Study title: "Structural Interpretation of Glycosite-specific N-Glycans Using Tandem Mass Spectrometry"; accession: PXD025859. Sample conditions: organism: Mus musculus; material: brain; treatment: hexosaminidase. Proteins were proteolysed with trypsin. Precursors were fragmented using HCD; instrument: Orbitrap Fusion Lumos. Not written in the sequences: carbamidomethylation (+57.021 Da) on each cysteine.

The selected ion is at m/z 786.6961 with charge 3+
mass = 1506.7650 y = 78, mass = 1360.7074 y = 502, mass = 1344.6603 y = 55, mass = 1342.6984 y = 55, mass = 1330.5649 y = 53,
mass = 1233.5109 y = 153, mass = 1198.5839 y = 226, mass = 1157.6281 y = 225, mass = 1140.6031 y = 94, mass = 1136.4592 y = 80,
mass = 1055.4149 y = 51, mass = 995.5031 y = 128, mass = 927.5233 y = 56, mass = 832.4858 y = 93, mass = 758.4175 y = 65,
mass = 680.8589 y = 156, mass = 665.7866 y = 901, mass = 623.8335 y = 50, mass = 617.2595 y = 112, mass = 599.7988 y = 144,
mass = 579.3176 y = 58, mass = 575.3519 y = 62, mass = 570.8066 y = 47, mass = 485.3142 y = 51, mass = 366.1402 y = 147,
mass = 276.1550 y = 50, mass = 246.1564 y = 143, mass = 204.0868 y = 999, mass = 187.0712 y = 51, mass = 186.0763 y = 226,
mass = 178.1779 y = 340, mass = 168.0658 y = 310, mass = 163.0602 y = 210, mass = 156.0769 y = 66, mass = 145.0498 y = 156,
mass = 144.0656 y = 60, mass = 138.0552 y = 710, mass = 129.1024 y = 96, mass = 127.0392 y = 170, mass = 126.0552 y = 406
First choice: NPNGTVTVISR with an N-glycan of about 1200 Da, composition not settled [fairly confident]
Ions assigned:
575.3519 y5
832.4858 y8
138.0552 HexNAc fragment
144.0656 HexNAc fragment
168.0658 HexNAc-2H2O
186.0763 HexNAc-H2O
204.0868 HexNAc
366.1402 HexHexNAc
579.3176 Y0++
680.8589 Y1++
1157.6281 Y0
1360.7074 Y1
1506.7650 Y1+Fuc